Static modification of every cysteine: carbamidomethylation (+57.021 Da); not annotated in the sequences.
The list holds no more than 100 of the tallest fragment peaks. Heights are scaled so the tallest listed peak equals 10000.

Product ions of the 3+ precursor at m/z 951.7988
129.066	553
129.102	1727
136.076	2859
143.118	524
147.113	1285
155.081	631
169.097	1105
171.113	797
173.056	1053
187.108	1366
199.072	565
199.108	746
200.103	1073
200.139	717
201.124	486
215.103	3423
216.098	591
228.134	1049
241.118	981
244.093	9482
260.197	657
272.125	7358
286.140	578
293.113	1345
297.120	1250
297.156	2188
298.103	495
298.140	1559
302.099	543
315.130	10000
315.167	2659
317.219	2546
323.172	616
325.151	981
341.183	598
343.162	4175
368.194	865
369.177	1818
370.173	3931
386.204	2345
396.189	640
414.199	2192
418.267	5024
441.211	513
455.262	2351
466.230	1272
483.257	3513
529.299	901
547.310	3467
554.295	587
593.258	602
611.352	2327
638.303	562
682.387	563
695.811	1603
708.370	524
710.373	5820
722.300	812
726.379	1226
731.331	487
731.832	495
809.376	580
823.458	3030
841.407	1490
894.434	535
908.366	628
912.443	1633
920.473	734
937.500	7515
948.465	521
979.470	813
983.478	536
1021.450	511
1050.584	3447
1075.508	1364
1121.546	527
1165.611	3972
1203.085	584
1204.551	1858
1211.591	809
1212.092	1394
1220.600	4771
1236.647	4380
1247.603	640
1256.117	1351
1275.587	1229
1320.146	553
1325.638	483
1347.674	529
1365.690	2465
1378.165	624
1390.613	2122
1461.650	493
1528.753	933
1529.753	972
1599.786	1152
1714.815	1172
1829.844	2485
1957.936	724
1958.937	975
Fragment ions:
147.113 y1+ +K
260.197 y2+ +L
317.219 y3+ +G
418.267 y4+ +T
547.310 y5+ +E
710.373 y6+ +Y
823.458 y7+ +L
937.500 y8+ +N
1050.584 y9+ +I
1165.611 y10+ +D
1236.647 y11+ +A
1365.690 y12+ +E
1528.753 y13+ +Y
1599.786 y14+ +A
1714.815 y15+ +D
1829.844 y16+ +N(+0.98)
1957.936 y17+ +K
979.470 y17++
1121.546 y20++ +GNI
1220.600 y22++ +PT
1256.117 y23++ +A
1320.146 y25++ +GA
215.103 b2+ +VD
272.125 b3+ +G
343.162 b4+ +A
414.199 b5+ +A
1325.638 b14+
809.376 b16++ +YE
129.102 y1-H2O+
201.124 y4-NH3++
529.299 y5-H2O+
920.473 y8-NH3+
1347.674 y12-H2O+
1211.591 y22-H2O++
1212.092 y22-NH3++
1247.603 y23-NH3++
325.151 b4-H2O+
396.189 b5-H2O+
187.108 a2+
315.167 a4+
386.204 a5+
129.066 internal GA
143.118 internal GL-CO
169.097 internal AP
171.113 internal GL
173.056 internal DG
199.108 internal PT
200.103 internal GAA
200.139 internal NI-CO
228.134 internal NI
244.093 internal DGA
293.113 internal YE
297.156 internal GAAP
302.099 internal N(+0.98)DA
315.130 internal DGAA
341.183 internal AAPT
370.173 internal PTGN
483.257 internal PTGNI
611.352 internal PTGNIK
136.076 imm(Y)
1529.753 y13+ isotope
1958.937 y17+ isotope
Sequence: VDGAAPTGNIKN(+0.98)DAYEADINLYETGLK
Confidence: 98%
Modified residues: deamidation on N12
Explained intensity: 79%
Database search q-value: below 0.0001
Observed mass: 2852.375 Da
Stretches of unproven order: V1-D2, P6-T7, G8-I10

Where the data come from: The sample was sourced from Prevotella intermedia ATCC 25611 = DSM 20706. Conditions of this sample: strain: ATCC 25611. Digestion of the proteins employed trypsin. Data were collected on Orbitrap Fusion Lumos.